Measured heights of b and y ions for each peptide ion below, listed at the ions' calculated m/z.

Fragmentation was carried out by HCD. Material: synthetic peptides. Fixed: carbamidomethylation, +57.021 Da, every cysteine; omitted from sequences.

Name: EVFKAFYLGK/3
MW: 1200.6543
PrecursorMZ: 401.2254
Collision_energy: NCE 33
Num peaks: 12
147.113 320 y1
159.113 57 y3²⁺
204.134 999 y2
240.644 26 y4²⁺
317.218 636 y3
413.745 122 y7²⁺
480.282 343 y4
487.279 70 y8²⁺
575.319 15 b5
627.350 130 y5
698.387 353 y6
826.482 79 y7

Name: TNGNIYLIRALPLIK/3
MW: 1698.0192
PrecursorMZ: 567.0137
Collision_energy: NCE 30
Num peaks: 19
147.113 217 y1
216.098 261 b2
260.197 140 y2
273.119 54 b3
387.162 30 b4
405.782 39 y7²⁺
462.324 80 y8²⁺
470.334 202 y4
518.866 212 y9²⁺
600.397 719 y10²⁺
654.455 11 y6
656.939 382 y11²⁺
713.961 178 y12²⁺
742.472 999 y13²⁺
799.493 263 y14²⁺
810.556 24 y7
923.640 35 y8
1036.724 24 y9
1199.787 47 y10

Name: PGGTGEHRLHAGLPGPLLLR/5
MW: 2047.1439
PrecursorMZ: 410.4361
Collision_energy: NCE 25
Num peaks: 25
155.081 53 b2
175.119 93 y1
201.147 17 y3²⁺
212.103 3 b3
288.203 184 y2
306.216 122 y5²⁺
313.151 3 b4
348.177 12 b10³⁺
371.856 7 b11³⁺
383.253 9 y7²⁺
390.864 112 b12³⁺
396.691 4 b8²⁺
401.287 591 y3
428.558 370 b13³⁺
460.909 18 b14³⁺
479.916 999 b15³⁺
499.215 15 b6
514.371 290 y4
521.763 40 b10²⁺
557.281 20 b11²⁺
585.792 150 b12²⁺
611.424 44 y5
642.334 456 b13²⁺
668.445 26 y6
719.371 175 b15²⁺

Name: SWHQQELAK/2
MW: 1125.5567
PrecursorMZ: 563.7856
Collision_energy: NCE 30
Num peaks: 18
147.113 140 y1
218.150 122 y2
274.119 100 b2
331.234 59 y3
398.672 26 b6²⁺
411.178 154 b3
427.230 999 y7²⁺
455.214 8 b7²⁺
460.277 32 y4
520.270 86 y8²⁺
539.236 50 b4
588.335 89 y5
667.295 35 b5
716.394 234 y6
796.337 106 b6
853.453 347 y7
909.421 98 b7
980.458 72 b8

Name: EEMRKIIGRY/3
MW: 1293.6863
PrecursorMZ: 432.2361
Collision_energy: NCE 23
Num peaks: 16
182.081 41 y1
254.648 44 y4²⁺
259.092 62 b2
311.190 128 y5²⁺
394.210 232 b6²⁺
395.204 447 y3
450.752 40 b7²⁺
453.288 82 y7²⁺
508.288 999 y4
518.808 508 y8²⁺
546.234 18 b4
557.313 72 b9²⁺
583.329 173 y9²⁺
621.372 169 y5
674.329 182 b5
787.413 34 b6

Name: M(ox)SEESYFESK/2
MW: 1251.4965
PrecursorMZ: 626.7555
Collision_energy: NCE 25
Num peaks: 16
147.113 110 y1
234.145 617 y2
235.075 935 b2
363.187 298 y3
364.117 420 b3
380.679 9 y6²⁺
493.160 229 b4
509.722 14 y8²⁺
510.256 519 y4
580.192 65 b5
673.319 390 y5
743.255 53 b6
760.351 908 y6
889.394 999 y7
1018.436 920 y8
1105.468 465 y9

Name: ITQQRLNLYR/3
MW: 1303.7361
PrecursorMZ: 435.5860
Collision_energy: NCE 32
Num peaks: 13
175.119 119 y1
215.139 34 b2
338.182 37 y2
417.751 28 y6²⁺
427.746 4 b7²⁺
451.266 23 y3
481.780 129 y7²⁺
545.809 464 y8²⁺
565.309 53 y4
596.333 999 y9²⁺
627.357 6 b5
678.393 52 y5
854.484 20 b7